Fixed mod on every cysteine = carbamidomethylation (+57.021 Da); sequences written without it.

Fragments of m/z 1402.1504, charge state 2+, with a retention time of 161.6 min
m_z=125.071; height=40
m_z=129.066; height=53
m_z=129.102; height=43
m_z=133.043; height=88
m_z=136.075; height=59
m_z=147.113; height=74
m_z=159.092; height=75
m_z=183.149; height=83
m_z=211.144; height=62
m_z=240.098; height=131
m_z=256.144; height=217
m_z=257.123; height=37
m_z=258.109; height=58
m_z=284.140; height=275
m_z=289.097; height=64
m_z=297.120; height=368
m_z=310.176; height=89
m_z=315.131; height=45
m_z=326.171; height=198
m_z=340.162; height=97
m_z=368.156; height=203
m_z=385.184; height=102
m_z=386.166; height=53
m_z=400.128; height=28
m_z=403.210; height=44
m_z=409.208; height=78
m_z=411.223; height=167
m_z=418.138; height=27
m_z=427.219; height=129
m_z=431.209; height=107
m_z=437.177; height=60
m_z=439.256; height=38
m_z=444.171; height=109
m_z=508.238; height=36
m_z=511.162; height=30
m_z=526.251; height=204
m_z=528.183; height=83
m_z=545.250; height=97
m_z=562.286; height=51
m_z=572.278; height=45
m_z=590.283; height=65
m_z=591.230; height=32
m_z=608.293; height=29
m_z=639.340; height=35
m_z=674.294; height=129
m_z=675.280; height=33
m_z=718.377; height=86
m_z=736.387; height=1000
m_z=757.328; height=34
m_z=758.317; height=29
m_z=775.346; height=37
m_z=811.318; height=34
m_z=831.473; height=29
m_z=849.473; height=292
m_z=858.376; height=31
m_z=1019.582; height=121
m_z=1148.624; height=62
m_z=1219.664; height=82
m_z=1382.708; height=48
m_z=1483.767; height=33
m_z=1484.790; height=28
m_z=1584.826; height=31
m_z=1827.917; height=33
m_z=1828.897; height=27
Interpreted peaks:
ion	m/z
y1	147.113
y2	310.176
y3	411.223
y4	526.251
y5	639.340
y6	736.387
y7	849.473
y9	1019.582
y10	1148.624
y11	1219.664
y12	1382.708
y13	1483.767
y14	1584.826
y16	1827.917
b2	258.109
b3	315.131
b4	386.166
y1-H2O	129.102
y4-H2O	508.238
y6-H2O	718.377
y7-H2O	831.473
b2-H2O	240.098
b3-H2O	297.120
b4-H2O	368.156
b5-H2O	528.183
b7-H2O	811.318
internal GA	129.066
internal LP-CO	183.149
internal LP	211.144
internal PW-CO	256.144
internal QGA	257.123
internal PW	284.140
internal GAC	289.097
internal PID	326.171
internal PIDT	427.219
internal PWF	431.209
internal LPID	439.256
internal CPW	444.171
internal PWFN	545.250
internal PIDTY	590.283
internal PWFNE	674.294
internal PWFNET	775.346
imm(C(cam))	133.043
imm(Y)	136.075
imm(W)	159.092
Leading candidate: EQGACPWFNETTYAEGILPIDTYK - confident, 99%
Chemical formula: C127H183N29O41S | Explained intensity: 86% | Cleavages seen: 17 of 23 | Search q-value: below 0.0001 | From protein: Ribonucleoside-diphosphate reductase (nrdA, B4EZ31) | Position in protein: 561-584

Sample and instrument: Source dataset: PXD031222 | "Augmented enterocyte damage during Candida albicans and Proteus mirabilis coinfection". The study's record names Candida albicans and Proteus mirabilis HI4320. Recorded for this sample: strain: HI4320; medium: KBM cell culture medium; treatment: none (unconditioned medium); time: 5 h. Protein cleavage by trypsin. Mass spectrometer used: Q Exactive HF.